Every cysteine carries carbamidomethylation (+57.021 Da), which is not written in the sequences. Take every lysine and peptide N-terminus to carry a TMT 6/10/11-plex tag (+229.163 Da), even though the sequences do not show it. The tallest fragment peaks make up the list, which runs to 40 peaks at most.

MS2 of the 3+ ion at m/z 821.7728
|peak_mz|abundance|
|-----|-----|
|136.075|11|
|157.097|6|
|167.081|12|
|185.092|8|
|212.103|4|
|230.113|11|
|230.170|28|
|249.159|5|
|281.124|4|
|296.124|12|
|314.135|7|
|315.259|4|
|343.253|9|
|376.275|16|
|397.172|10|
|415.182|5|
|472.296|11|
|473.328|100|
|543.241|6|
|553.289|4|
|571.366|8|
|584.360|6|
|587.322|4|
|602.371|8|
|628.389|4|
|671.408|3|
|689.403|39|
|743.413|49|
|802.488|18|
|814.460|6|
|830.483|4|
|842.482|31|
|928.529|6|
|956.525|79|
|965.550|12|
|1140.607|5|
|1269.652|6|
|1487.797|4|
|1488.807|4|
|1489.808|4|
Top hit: IEVGDVNPSETQYISEPK
How sure: 0.99
Elemental formula: C103[13C]8H177N23[15N]2O37 | Monoisotopic mass: 2462.2946 Da | Explained intensity: 91% | Taxon: Homo sapiens | Precursor neutral mass: 2462.297 Da | Order taken from the database: P8-S9, T11-Q12
Interpreted peaks: y2+ = 473.328; b7+ = 956.525; b5+ = 743.413; y4+ = 689.403; b6+ = 842.482; tag ion = 230.170; y5+ = 802.488; y1+ = 376.275; int PS-H2O = 167.081; int PSE-H2O = 296.124; y6+ = 965.550; int TQ = 230.113; b2+ = 472.296; Imm-Y = 136.075; b1+ = 343.253; b3+ = 571.366; y3+ = 602.371; int PS = 185.092; int PSE = 314.135; b10+ = 1269.652; y3-H2O+ = 584.360; a7+ = 928.529; int VG = 157.097; int PSETQ = 543.241; b9+ = 1140.607; int PSET = 415.182; a1+ = 315.259; int NP = 212.103; b4+ = 628.389

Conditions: The origin of the sample is Homo sapiens. Sample details: strain: SaOS-2; material: osteosarcoma cells; tmt mix: MST4 overexpression and empty vector control, three replicates each. The proteins were cleaved with trypsin. Instrument and fragmentation method: Orbitrap Fusion, HCD.